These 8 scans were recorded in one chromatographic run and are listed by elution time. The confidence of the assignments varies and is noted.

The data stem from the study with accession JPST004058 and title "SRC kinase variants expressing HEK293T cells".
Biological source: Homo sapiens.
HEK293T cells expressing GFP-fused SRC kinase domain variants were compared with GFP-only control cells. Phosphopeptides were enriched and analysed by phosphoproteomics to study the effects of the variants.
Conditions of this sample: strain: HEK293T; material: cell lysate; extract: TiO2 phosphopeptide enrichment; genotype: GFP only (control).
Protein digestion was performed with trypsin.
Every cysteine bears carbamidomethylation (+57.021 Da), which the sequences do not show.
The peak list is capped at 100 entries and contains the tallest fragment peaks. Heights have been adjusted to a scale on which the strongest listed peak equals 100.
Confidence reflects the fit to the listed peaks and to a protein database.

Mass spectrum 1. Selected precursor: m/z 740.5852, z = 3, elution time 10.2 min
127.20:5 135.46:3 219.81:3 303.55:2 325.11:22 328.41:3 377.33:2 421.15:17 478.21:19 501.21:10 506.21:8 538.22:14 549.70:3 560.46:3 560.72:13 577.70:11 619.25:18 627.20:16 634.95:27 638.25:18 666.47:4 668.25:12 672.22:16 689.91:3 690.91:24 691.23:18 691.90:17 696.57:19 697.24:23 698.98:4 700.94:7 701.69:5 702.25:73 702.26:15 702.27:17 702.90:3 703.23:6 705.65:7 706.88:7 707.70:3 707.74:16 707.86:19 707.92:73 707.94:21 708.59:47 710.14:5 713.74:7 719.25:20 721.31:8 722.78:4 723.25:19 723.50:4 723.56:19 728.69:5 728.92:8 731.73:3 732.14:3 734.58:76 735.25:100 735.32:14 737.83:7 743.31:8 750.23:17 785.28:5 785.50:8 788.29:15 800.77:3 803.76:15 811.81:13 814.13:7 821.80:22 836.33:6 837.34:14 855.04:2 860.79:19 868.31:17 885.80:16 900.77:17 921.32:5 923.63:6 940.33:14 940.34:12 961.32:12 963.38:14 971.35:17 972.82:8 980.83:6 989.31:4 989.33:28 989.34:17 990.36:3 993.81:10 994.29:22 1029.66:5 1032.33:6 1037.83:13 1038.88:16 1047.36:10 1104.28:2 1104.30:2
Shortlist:
1. QNGSNDS[+79.9663]DRYS[+79.9663]DNEEDSK	45%
2. QNGSNDS[+79.9663]DRY[+79.9663]SDNEEDSK	15%
3. QNGSNDSDRY[+79.9663]S[+79.9663]DNEEDSK	15%
Peak assignments (first sequence): y4+ (478.21), y6+ +NE (721.31), y7+ +D (836.33), y11++ (719.25), y16++ (989.33), b5+ (501.21), b12++ (750.23), b16++ (993.81), y14-H3PO4++ (868.31), y16-H3PO4++ (940.34), y17-NH3++ (1037.83), precursor-H3PO4+++ (707.92), precursor-H2O+++ (734.58)

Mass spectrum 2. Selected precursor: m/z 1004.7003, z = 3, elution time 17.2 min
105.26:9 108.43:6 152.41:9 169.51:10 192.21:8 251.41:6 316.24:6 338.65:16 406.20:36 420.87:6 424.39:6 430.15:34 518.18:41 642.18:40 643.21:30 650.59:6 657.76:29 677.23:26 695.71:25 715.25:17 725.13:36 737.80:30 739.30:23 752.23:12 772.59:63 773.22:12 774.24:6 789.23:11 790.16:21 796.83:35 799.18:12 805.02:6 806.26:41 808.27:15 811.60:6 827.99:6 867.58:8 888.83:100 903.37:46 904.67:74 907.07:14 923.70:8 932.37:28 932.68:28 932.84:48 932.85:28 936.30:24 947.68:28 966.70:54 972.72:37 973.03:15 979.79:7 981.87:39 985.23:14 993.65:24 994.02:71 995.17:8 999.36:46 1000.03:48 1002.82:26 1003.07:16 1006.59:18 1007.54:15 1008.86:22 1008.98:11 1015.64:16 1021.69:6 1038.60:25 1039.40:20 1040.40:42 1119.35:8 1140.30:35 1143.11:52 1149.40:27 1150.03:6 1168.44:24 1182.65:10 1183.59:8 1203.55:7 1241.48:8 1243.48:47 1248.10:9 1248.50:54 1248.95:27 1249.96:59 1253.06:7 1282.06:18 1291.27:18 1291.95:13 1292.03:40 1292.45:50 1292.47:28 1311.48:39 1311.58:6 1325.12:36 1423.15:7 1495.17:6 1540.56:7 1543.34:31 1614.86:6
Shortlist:
1. GDEQSCEEDVSSDTCPKEEDT[+79.9663]EEEK	85%
Peak assignments: y5+ (715.25), y14++ (888.83), y16++ +VS (981.87), y17++ +D (1039.40), y19++ +EE (1168.44), y21++ +SC (1291.95), b4+ (430.15), b7+ +SCE (806.26), b10+ +EDV (1149.40), b7-NH3+ (789.23)

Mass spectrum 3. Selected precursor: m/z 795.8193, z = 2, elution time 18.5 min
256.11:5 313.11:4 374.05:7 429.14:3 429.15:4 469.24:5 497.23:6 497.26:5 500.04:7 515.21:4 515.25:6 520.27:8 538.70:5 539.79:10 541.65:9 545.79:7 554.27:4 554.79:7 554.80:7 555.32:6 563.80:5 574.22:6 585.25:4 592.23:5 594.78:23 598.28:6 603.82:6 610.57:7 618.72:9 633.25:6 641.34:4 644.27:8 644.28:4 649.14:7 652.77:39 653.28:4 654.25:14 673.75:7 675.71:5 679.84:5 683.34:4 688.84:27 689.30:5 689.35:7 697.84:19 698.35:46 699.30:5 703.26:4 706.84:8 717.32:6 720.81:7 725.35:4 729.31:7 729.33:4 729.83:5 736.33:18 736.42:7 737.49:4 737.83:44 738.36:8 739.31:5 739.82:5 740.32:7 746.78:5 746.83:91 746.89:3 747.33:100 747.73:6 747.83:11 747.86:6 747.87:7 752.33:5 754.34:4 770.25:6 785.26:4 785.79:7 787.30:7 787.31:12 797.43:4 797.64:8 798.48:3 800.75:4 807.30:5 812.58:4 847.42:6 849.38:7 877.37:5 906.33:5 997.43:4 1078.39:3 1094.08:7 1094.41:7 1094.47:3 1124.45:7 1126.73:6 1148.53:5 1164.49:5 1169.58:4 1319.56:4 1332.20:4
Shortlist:
1. GNDPLTSS[+79.9663]PGRS[+79.9663]SR	50%
2. GNDPLTSS[+79.9663]PGRSS[+79.9663]R	35%
3. GNDPLTS[+79.9663]SPGRS[+79.9663]SR	5%
Peak assignments (first sequence): y3+ +S[+79.9663]SR (429.15), y4+ +R (585.25), y6+ +PG (739.31), y7+ +S[+79.9663] (906.33), y9+ +TS (1094.41), y11++ +PL (652.77), b5+ (497.23), b6+ +T (598.28), y6-H3PO4+ (641.34), y9-H2O++ (538.70), y11-NH3++ (644.27), b8-H3PO4+ (754.34), a5+ (469.24), precursor-H3PO4++ (746.83), precursor-NH3++ (787.30), precursor-H3PO4++ isotope (747.33)

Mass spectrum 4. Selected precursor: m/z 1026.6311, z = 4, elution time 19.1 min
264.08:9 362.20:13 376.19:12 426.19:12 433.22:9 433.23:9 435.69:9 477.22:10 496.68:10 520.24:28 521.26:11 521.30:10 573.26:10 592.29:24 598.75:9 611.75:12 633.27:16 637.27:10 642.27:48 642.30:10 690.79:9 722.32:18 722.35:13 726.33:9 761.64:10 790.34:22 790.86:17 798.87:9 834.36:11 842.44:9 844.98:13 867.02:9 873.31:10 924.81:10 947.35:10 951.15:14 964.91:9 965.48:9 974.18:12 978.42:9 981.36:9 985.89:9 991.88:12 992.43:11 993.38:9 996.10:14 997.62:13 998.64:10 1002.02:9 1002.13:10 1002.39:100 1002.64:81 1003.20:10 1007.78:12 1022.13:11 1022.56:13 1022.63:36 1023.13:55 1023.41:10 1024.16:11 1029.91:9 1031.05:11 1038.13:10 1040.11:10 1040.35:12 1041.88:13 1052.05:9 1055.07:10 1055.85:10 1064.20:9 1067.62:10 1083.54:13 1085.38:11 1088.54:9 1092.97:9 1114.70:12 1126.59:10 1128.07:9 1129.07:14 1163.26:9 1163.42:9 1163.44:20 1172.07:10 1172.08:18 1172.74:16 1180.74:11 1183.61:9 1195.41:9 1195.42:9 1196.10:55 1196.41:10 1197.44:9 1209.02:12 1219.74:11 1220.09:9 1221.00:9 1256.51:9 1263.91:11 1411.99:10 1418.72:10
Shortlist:
1. HNSDAHSTTSSASPAQS[+79.9663]PCYSNQSDDGS[+79.9663]DTEMASGSNR	15%
2. HNSDAHSTTSSASPAQS[+79.9663]PCYSNQSDDGSDT[+79.9663]EMASGSNR	15%
3. HNSDAHSTTSSASPAQS[+79.9663]PCYSNQS[+79.9663]DDGSDTEMASGSNR	10%
4. HNSDAHSTTSSASPAQS[+79.9663]PCYS[+79.9663]NQSDDGSDTEMASGSNR	10%
Peak assignments (first sequence): y3+ +SNR (376.19), y4+ +G (433.22), y5+ +S (520.24), y7+ +MA (722.32), y8++ +E (426.19), b12++ (598.75), b13++ +S (642.27), b14++ +P (690.79), b16++ +AQ (790.34), b19++ +S[+79.9663]PC (1002.39), b31+++ (1128.07), b33+++ +MA (1195.42), y19-H2O++ (1041.88), b13-H2O++ (633.27), b19-H2O++ (993.38), precursor-H3PO4++++ (1002.13), precursor-H2O++++ (1022.13)

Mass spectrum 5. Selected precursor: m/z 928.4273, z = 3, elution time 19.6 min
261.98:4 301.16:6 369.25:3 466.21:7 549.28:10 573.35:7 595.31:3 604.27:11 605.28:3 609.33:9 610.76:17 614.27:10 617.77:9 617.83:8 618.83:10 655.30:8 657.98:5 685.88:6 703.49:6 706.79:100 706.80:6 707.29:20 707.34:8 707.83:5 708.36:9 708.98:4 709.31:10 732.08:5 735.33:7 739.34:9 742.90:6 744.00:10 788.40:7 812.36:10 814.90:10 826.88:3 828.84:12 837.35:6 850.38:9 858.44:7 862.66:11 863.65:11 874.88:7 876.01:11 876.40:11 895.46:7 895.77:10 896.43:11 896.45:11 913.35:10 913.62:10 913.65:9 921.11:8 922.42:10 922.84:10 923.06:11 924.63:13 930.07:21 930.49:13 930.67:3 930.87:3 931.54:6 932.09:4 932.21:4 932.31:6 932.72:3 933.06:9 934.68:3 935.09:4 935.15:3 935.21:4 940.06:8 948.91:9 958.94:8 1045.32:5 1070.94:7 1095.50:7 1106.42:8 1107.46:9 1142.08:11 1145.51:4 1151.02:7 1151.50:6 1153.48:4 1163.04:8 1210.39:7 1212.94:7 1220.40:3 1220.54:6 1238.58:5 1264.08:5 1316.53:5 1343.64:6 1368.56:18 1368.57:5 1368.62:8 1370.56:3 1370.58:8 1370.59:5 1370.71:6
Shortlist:
1. DAAAHLQTSHKPSAEDAEGQS[+79.9663]PLSQK	75%
2. DAAAHLQTSHKPSAEDAEGQSPLS[+79.9663]QK	15%
Peak assignments (first sequence): y6+ (739.34), y12+ (1368.57), y15++ +PSA (812.36), y16++ +K (876.40), b5+ (466.21), b7+ +LQ (707.34), b14++ (708.36), b19++ (958.94), y7-NH3+ (850.38), y10-NH3+ (1107.46), y21-NH3++ (1151.02), precursor-H3PO4+++ (895.77), precursor-H2O+++ (922.42)

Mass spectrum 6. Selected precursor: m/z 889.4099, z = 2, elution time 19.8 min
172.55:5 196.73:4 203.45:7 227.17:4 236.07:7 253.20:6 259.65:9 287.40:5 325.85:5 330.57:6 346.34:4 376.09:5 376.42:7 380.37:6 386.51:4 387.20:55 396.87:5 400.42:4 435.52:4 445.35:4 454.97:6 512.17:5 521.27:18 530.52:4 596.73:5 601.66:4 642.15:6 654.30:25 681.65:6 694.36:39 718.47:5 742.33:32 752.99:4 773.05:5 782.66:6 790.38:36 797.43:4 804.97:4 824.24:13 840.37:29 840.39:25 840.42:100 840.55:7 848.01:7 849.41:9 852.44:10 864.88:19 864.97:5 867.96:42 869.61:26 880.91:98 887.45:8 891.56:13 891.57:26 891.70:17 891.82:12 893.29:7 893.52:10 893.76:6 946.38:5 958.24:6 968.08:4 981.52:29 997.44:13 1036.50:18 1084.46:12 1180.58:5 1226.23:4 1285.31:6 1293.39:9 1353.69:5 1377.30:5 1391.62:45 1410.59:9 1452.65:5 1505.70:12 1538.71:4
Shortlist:
1. TPVASTHSISSAAT[+79.9663]PDR	50%
2. TPVASTHSISS[+79.9663]AATPDR	30%
3. TPVASTHSIS[+79.9663]SAATPDR	5%
Peak assignments (first sequence): y3+ +PDR (387.20), y9+ (997.44), y10+ +S (1084.46), b7+ (694.36), b10+ +SIS (981.52), b14+ (1391.62), b16-H3PO4+ (1505.70), precursor-H3PO4++ (840.42), precursor-NH3++ (880.91)

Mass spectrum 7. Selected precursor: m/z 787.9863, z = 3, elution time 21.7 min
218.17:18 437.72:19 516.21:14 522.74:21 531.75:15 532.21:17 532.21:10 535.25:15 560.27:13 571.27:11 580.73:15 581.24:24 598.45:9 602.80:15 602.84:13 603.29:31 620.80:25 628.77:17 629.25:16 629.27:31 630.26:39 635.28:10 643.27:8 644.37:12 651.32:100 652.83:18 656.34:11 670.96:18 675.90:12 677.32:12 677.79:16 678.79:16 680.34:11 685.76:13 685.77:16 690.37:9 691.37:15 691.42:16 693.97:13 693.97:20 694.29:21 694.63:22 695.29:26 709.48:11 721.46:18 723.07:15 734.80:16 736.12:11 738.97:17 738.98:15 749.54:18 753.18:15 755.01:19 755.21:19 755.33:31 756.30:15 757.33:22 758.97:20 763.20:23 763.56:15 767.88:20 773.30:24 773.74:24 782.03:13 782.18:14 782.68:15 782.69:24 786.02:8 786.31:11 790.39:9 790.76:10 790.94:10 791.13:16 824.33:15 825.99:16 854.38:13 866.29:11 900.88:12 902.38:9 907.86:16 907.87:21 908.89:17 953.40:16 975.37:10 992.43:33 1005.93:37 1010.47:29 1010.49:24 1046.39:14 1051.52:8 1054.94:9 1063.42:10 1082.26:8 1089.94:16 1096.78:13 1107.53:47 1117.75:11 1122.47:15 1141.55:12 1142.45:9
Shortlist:
1. S[+79.9663]PSPVPQEEHSDPEMTEEEK	70%
2. SPS[+79.9663]PVPQEEHSDPEMTEEEK	20%
Peak assignments (first sequence): y5+ (635.28), y8+ +PEM (992.43), y15++ (907.87), y17++ +PV (1005.93), y17+++ (670.96), b8+ (902.38), b12++ (685.77), y13-H2O++ (786.31), b7-NH3+ (756.30), precursor-H3PO4+++ (755.33)

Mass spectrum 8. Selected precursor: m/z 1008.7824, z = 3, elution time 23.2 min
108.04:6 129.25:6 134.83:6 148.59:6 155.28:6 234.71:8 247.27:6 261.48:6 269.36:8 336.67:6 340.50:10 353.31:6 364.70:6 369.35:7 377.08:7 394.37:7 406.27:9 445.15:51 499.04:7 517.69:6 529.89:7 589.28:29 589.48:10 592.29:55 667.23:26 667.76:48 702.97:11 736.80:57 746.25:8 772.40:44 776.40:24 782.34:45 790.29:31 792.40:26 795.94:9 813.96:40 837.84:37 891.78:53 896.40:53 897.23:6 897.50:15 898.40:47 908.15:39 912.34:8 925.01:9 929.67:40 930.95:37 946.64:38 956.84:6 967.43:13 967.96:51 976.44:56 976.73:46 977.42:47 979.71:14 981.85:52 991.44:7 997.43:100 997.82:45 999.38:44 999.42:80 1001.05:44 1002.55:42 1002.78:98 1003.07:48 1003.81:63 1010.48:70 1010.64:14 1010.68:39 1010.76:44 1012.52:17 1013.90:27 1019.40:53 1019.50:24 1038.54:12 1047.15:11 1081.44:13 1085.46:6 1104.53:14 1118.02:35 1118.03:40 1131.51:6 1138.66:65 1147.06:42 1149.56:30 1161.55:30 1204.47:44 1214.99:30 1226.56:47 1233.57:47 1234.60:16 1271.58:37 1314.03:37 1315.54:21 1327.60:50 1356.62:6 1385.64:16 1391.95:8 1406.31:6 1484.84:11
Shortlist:
1. EQDNSESPNGRTS[+79.9663]PLVSQNNEQGSTLR	40%
2. EQDNSESPNGRTSPLVSQNNEQGS[+79.9663]TLR	15%
Peak assignments (first sequence): y11+ (1233.57), y20++ (1118.03), y21++ +S (1161.55), b7+ (790.29), b12+ (1315.54), b16++ (896.40), y7-H2O+ (772.40), b15-H2O++ (837.84), precursor-H2O+++ (1002.78)